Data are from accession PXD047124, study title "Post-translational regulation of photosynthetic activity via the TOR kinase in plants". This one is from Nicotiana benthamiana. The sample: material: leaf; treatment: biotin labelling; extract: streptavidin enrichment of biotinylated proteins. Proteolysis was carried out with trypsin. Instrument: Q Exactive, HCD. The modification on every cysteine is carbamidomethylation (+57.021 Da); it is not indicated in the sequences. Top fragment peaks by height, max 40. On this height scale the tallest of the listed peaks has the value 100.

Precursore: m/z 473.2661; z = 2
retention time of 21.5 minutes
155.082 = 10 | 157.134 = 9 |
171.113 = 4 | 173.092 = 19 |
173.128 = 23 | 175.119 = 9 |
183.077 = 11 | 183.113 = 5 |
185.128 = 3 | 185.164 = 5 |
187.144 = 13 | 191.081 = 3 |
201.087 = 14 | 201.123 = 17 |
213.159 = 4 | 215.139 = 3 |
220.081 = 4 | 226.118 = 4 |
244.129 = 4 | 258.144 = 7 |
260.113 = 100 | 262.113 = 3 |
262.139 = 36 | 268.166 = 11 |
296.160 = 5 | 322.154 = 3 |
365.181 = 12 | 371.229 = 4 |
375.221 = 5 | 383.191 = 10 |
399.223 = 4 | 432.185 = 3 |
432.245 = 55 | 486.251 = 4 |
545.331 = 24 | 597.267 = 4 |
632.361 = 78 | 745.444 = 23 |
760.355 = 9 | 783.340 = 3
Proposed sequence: EAISIGLDK
Posterior probability: 0.99
PTMs: none | Theoretical neutral mass: 944.5179 Da | Precursor mass error: -0.2 ppm | Intensity explained: 64% | Bond coverage: 6 of 8 | Measured neutral mass: 944.518 Da | Order not shown by the fragments: E1-A2, D8-K9
Labelled peaks:
- int AI-CO, 157.13
- int IG, 171.11
- a2, 173.09
- int IS-CO, 173.13
- b2-H2O, 183.08
- int IS-H2O, 183.11
- int AI, 185.13
- b2, 201.09
- int IS, 201.12
- y2-H2O, 244.13
- int SIG, 258.14
- y2, 262.14
- b3-H2O, 296.16
- int ISIG, 371.23
- y3, 375.22
- b4-H2O, 383.19
- int IGLD, 399.22
- y4, 432.25
- y5, 545.33
- y6, 632.36
- y7, 745.44